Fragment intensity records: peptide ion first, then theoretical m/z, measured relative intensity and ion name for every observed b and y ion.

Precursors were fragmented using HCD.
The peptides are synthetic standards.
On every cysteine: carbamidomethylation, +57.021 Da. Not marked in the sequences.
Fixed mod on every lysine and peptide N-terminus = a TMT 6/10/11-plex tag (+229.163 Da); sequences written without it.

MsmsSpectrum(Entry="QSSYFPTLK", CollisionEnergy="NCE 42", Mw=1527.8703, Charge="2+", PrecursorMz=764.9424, peaks=[(358.23,100,"b1"),(376.28,100,"y1"),(445.26,48,"b2"),(489.36,37,"y2"),(532.29,78,"b3"),(590.41,12,"y3"),(687.46,81,"y4"),(695.36,63,"b4"),(834.53,14,"y5"),(842.42,30,"b5"),(939.48,2,"b6"),(1040.53,4,"b7"),(1084.62,2,"y7"),(1153.61,2,"b8"),(1171.66,3,"y8")])

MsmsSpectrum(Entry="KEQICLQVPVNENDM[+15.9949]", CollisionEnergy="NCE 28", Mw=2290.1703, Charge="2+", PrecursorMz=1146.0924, peaks=[(166.05,4,"y1"),(281.08,4,"y2"),(395.12,10,"y3"),(587.43,6,"b1"),(638.21,15,"y5"),(679.90,31,"b7^2+"),(716.47,5,"b2"),(729.43,66,"b8^2+"),(827.49,15,"b10^2+"),(834.33,100,"y7"),(844.53,5,"b3"),(884.51,8,"b11^2+"),(933.40,10,"y8"),(949.03,14,"b12^2+"),(957.61,16,"b4"),(1006.06,10,"b13^2+"),(1061.46,4,"y9"),(1063.57,24,"b14^2+"),(1117.64,5,"b5"),(1230.73,15,"b6"),(1358.79,36,"b7"),(1457.86,92,"b8"),(1653.98,5,"b10")])

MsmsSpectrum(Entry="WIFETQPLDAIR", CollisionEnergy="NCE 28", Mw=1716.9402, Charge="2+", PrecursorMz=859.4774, peaks=[(175.12,32,"y1"),(359.24,100,"y3"),(416.25,63,"b1"),(529.33,54,"b2"),(676.40,18,"b3"),(684.40,23,"y6"),(805.44,30,"b4"),(812.46,7,"y7"),(906.49,14,"b5"),(913.51,27,"y8"),(1034.55,38,"b6"),(1042.55,12,"y9"),(1189.62,49,"y10"),(1302.71,37,"y11"),(1359.71,43,"b9"),(1430.75,11,"b10"),(1543.84,11,"b11")])

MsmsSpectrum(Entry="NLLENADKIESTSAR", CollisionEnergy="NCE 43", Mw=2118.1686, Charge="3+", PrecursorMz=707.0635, peaks=[(175.12,63,"y1"),(246.16,8,"y2"),(333.19,8,"y3"),(344.21,100,"b1"),(434.24,7,"y4"),(457.30,72,"b2"),(521.27,37,"y5"),(560.83,31,"y8^2+"),(570.38,37,"b3"),(618.34,2,"y9^2+"),(650.31,13,"y6"),(678.90,15,"b8^2+"),(699.42,25,"b4"),(710.88,5,"y11^2+"),(735.44,4,"b9^2+"),(763.39,10,"y7"),(775.40,3,"y12^2+"),(799.96,5,"b10^2+"),(813.47,13,"b5"),(831.95,3,"y13^2+"),(884.50,6,"b6"),(999.53,19,"b7"),(1120.65,3,"y8"),(1235.68,3,"y9"),(1306.72,2,"y10"),(1420.76,2,"y11")])

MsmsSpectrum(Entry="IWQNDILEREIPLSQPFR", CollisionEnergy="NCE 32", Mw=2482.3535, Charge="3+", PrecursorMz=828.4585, peaks=[(175.12,24,"y1"),(343.25,33,"b1"),(419.24,9,"y3"),(422.74,7,"y7^2+"),(529.33,7,"b2"),(547.30,2,"y4"),(621.85,25,"y10^2+"),(634.33,4,"y5"),(657.39,6,"b3"),(686.37,3,"y11^2+"),(699.39,10,"b9^2+"),(742.91,4,"y12^2+"),(747.41,3,"y6"),(763.91,15,"b10^2+"),(771.44,3,"b4"),(799.46,100,"y13^2+"),(820.45,19,"b11^2+"),(844.47,33,"y7"),(856.97,2,"y14^2+"),(868.98,1,"b12^2+"),(886.46,48,"b5"),(913.99,3,"y15^2+"),(925.52,5,"b13^2+"),(957.55,7,"y8"),(969.04,6,"b14^2+"),(978.02,5,"y16^2+"),(999.55,7,"b6"),(1033.07,12,"b15^2+"),(1071.06,25,"y17^2+"),(1081.59,2,"b16^2+"),(1086.59,6,"y9"),(1112.63,4,"b7"),(1155.13,5,"b17^2+"),(1241.67,3,"b8"),(1242.70,3,"y10")])

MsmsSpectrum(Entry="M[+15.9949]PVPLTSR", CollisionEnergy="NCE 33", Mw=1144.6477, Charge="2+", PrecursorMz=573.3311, peaks=[(175.12,4,"y1"),(262.15,1,"y2"),(363.20,1,"y3"),(377.21,6,"b1"),(474.26,1,"b2"),(476.28,1,"y4"),(573.33,100,"b3"),(672.40,1,"y6"),(769.46,6,"y7"),(783.46,1,"b5"),(884.51,1,"b6"),(971.54,1,"b7")])

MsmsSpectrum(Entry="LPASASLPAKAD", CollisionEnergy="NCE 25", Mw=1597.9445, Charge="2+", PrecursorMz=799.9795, peaks=[(343.25,100,"b1"),(440.31,1,"b2"),(511.34,3,"b3"),(562.34,2,"y3"),(598.38,4,"b4"),(628.86,18,"y11^2+"),(669.41,5,"b5"),(697.94,15,"b10^2+"),(730.43,29,"y5"),(733.46,32,"b11^2+"),(756.45,4,"b6"),(843.51,3,"y6"),(869.53,12,"b7"),(930.55,5,"y7"),(1001.58,2,"y8"),(1088.61,3,"y9"),(1159.65,1,"y10"),(1256.70,50,"y11")])

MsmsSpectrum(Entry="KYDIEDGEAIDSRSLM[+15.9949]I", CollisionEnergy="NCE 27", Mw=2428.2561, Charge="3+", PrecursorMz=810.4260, peaks=[(132.10,1,"y1"),(279.14,9,"y2"),(294.22,4,"b1^2+"),(375.75,5,"b2^2+"),(433.26,100,"b3^2+"),(489.80,12,"b4^2+"),(554.33,22,"b5^2+"),(587.43,15,"b1"),(611.84,96,"b6^2+"),(640.35,8,"b7^2+"),(704.87,36,"b8^2+"),(722.39,50,"y6"),(740.39,33,"b9^2+"),(796.93,20,"b10^2+"),(837.41,12,"y7"),(854.45,75,"b11^2+"),(865.52,4,"b3"),(950.50,7,"y8"),(1021.53,9,"y9"),(1207.60,17,"y11")])

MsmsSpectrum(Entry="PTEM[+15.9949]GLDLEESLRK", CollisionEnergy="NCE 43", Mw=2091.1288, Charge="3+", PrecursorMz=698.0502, peaks=[(323.23,8,"y3^2+"),(327.22,2,"b1"),(366.75,36,"y4^2+"),(376.28,100,"y1"),(428.27,29,"b2"),(431.27,30,"y5^2+"),(495.79,6,"y6^2+"),(532.38,5,"y2"),(552.33,67,"y7^2+"),(557.31,34,"b3"),(609.85,6,"y8^2+"),(666.39,6,"y9^2+"),(694.90,13,"y10^2+"),(732.49,8,"y4"),(761.37,6,"b5"),(989.48,4,"b7"),(990.58,6,"y6"),(1103.66,10,"y7"),(1218.69,6,"y8"),(1388.79,6,"y10")])

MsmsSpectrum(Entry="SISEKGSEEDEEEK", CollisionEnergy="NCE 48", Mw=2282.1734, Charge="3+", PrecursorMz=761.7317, peaks=[(317.20,100,"b1"),(376.28,42,"y1"),(430.29,31,"b2"),(502.31,4,"b5^2+"),(505.32,19,"y2"),(517.32,23,"b3"),(530.82,2,"b6^2+"),(574.34,6,"b7^2+"),(634.36,10,"y3"),(638.86,3,"b8^2+"),(646.36,18,"b4"),(703.38,1,"b9^2+"),(760.90,9,"b10^2+"),(763.40,12,"y4"),(825.42,1,"b11^2+"),(878.43,5,"y5"),(889.94,1,"b12^2+"),(1007.47,3,"y6"),(1136.52,1,"y7"),(1223.55,1,"y8"),(1280.57,3,"y9")])

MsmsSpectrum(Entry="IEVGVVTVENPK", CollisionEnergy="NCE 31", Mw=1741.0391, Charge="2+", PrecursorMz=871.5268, peaks=[(343.25,35,"b1"),(376.28,10,"y1"),(472.30,51,"b2"),(473.33,100,"y2"),(571.37,36,"b3"),(587.37,38,"y3"),(628.39,25,"b4"),(716.41,25,"y4"),(727.46,39,"b5"),(815.48,12,"y5"),(826.52,37,"b6"),(916.53,28,"y6"),(927.57,16,"b7"),(1015.60,25,"y7"),(1026.64,10,"b8"),(1114.67,4,"y8"),(1155.68,18,"b9"),(1171.69,22,"y9"),(1269.73,19,"b10"),(1270.76,17,"y10"),(1399.80,9,"y11")])

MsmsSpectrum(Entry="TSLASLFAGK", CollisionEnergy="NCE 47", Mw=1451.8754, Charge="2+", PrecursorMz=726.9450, peaks=[(331.22,55,"b1"),(376.28,26,"y1"),(418.25,100,"b2"),(433.30,48,"y2"),(504.33,44,"y3"),(531.33,66,"b3"),(602.37,73,"b4"),(651.40,28,"y4"),(689.40,71,"b5"),(764.49,9,"y5"),(802.49,19,"b6"),(851.52,9,"y6"),(922.56,8,"y7"),(949.56,8,"b7"),(1020.59,2,"b8"),(1035.64,1,"y8"),(1122.67,2,"y9")])

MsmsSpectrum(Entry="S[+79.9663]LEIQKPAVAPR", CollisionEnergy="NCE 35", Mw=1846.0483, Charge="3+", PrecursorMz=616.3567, peaks=[(175.12,62,"y1"),(272.17,18,"y2"),(343.21,14,"y3"),(397.17,23,"b1"),(442.28,3,"y4"),(484.32,16,"y7^2+"),(513.31,10,"y5"),(548.35,24,"y8^2+"),(604.89,46,"y9^2+"),(610.37,100,"y6"),(619.35,32,"b6^2+"),(639.30,11,"b3"),(669.41,15,"y10^2+"),(703.40,9,"b8^2+"),(725.95,22,"y11^2+"),(752.93,16,"b9^2+")])

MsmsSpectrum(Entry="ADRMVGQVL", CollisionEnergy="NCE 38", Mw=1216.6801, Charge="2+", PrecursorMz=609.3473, peaks=[(132.10,11,"y1"),(231.17,18,"y2"),(301.21,6,"b1"),(352.19,7,"b4^2+"),(401.73,6,"b5^2+"),(416.23,23,"b2"),(430.24,13,"b6^2+"),(494.27,100,"b7^2+"),(543.80,34,"b8^2+"),(572.34,3,"b3"),(703.38,2,"b4"),(802.44,19,"b5"),(859.47,9,"b6"),(917.49,5,"y8"),(987.52,19,"b7"),(1086.59,1,"b8")])